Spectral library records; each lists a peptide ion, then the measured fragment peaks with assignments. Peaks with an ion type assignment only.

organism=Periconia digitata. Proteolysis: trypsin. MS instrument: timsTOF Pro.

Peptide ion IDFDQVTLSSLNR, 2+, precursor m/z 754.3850
790.433 : 1.00 (y7)
889.506 : 0.48 (y8)
1279.656 : 0.27 (y11)
576.299 : 0.24 (y5)
619.269 : 0.18 (b5)
1017.563 : 0.16 (y9)
489.273 : 0.16 (y4)
689.386 : 0.14 (y6)
506.185 : 0.13 (int DFDQ)
801.359 : 0.12 (b7-H2O)
701.310 : 0.11 (b6-NH3)
1132.587 : 0.10 (y10)
718.343 : 0.09 (b6)
745.376 : 0.08 (prec-H2O 2+)
601.253 : 0.06 (b5-H2O)
Confidence in the match: 0.99

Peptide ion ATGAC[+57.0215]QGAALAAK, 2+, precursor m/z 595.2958
889.449 : 1.00 (y9)
1017.507 : 0.79 (y11)
601.361 : 0.55 (y7)
729.419 : 0.50 (y8)
1118.557 : 0.43 (y12)
960.488 : 0.20 (y10)
712.392 : 0.20 (y8-NH3)
901.410 : 0.12 (b10)
788.341 : 0.10 (b9)
289.183 : 0.10 (y3)
589.236 : 0.08 (b6)
289.093 : 0.05 (int C[+57.0215]Q)
461.173 : 0.05 (b5)
972.452 : 0.05 (b11)
402.271 : 0.05 (y4)
544.341 : 0.05 (y6)
572.212 : 0.05 (b6-NH3)
473.302 : 0.04 (y5)
301.148 : 0.03 (b4)
Confidence in the match: 0.99

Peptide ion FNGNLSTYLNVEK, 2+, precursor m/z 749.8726
953.485 : 1.00 (y8)
1237.640 : 0.53 (y11)
866.459 : 0.47 (y7)
765.406 : 0.41 (y6)
1066.578 : 0.24 (y9)
529.231 : 0.23 (b5-NH3)
433.184 : 0.20 (b4)
616.267 : 0.15 (b6-NH3)
416.159 : 0.14 (b4-NH3)
676.338 : 0.12 (y12 2+)
546.257 : 0.11 (b5)
667.334 : 0.09 (y12-H2O 2+)
1180.618 : 0.08 (y10)
615.278 : 0.06 (b6-H2O)
Confidence in the match: 0.99

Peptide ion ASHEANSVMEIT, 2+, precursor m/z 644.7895
1056.436 : 1.00 (b10)
796.353 : 0.66 (b8)
927.398 : 0.38 (b9)
778.342 : 0.34 (b8-H2O)
528.719 : 0.15 (b10 2+)
697.284 : 0.15 (b7)
610.262 : 0.13 (b6)
679.281 : 0.11 (b7-H2O)
768.359 : 0.10 (a8)
496.209 : 0.08 (b5)
519.715 : 0.07 (b10-H2O 2+)
910.374 : 0.07 (b9-NH3)
425.175 : 0.06 (b4)
557.246 : 0.04 (y10-NH3 2+)
344.176 : 0.03 (y3-H2O)
576.262 : 0.03 (b11-H2O 2+)
1039.417 : 0.03 (b10-NH3)
398.674 : 0.02 (b8 2+)
Confidence in the match: 0.99